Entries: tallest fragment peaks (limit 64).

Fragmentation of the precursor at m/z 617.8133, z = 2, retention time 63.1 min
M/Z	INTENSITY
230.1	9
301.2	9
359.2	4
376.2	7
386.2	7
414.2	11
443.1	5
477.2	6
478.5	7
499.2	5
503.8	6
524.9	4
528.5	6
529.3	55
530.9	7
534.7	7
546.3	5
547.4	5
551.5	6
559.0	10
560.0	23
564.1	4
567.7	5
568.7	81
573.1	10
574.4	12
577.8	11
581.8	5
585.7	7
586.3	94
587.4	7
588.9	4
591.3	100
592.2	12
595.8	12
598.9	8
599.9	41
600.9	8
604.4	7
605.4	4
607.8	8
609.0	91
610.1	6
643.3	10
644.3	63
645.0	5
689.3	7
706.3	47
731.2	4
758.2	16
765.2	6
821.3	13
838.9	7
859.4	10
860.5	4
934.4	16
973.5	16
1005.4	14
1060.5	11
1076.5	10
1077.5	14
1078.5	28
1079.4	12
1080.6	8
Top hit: (tmt)-AIN(deam)DNTNSR
Confidence: almost certain, 99%
Modified residues: a TMT 6/10/11-plex tag on the N-terminus and deamidation on N3 | Share of listed intensity explained: 49% | Precursor neutral mass: 1233.612 Da | Residues the ladder does not order: none
Ions assigned:
mz,ion
230.1,y4-H2O 2+
301.2,b1
359.2,y3-NH3
376.2,y3
386.2,a2
414.2,b2
477.2,y4
529.3,b3
591.3,y5
592.2,y5 isotope
609.0,p-H2O 2+
644.3,b4
689.3,y6-NH3
706.3,y6
758.2,b5
821.3,y7
859.4,b6
860.5,b6 isotope
934.4,y8
973.5,b7
1060.5,b8

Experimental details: Organism of origin: Rattus norvegicus. The sample: strain: Han Wistar (RjHan:WI); time: 12 weeks on diet; diet: CDAA and CSAA animals mixed in one TMT plex. enzyme=trypsin. Peptides were fragmented with CID and the spectra were recorded on Orbitrap Fusion Lumos. Expect fragment mass errors of up to 0.5 m/z.